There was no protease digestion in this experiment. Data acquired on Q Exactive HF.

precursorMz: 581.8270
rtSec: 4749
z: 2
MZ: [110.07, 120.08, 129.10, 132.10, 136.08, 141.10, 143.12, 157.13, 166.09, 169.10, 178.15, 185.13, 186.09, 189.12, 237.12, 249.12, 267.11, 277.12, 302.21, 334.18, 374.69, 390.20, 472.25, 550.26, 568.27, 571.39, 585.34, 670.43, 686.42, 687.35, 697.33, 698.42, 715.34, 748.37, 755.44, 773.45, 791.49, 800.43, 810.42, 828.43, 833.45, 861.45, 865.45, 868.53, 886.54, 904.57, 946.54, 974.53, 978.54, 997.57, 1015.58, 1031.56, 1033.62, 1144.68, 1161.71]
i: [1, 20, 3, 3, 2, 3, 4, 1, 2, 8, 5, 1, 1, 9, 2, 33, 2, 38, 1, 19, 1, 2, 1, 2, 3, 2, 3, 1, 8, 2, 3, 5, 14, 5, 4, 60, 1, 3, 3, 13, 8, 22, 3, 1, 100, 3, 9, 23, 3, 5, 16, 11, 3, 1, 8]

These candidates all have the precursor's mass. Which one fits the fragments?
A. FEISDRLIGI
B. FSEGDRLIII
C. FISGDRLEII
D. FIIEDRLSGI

It's A: FEISDRLIGI.

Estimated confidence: 99%
Fragment assignments:
- imm(F), 120.08
- y1, 132.10
- y2, 189.12
- a2, 249.12
- b2, 277.12
- y3, 302.21
- b6++, 374.69
- b3, 390.20
- internal-ISDR, 472.25
- y5, 571.39
- y6, 686.42
- b6, 748.37
- y7-H2O, 755.44
- y7, 773.45
- a7, 833.45
- b7, 861.45
- y8-H2O, 868.53
- y8, 886.54
- a8, 946.54
- b8, 974.53
- y9-H2O, 997.57
- y9, 1015.58
- b9, 1031.56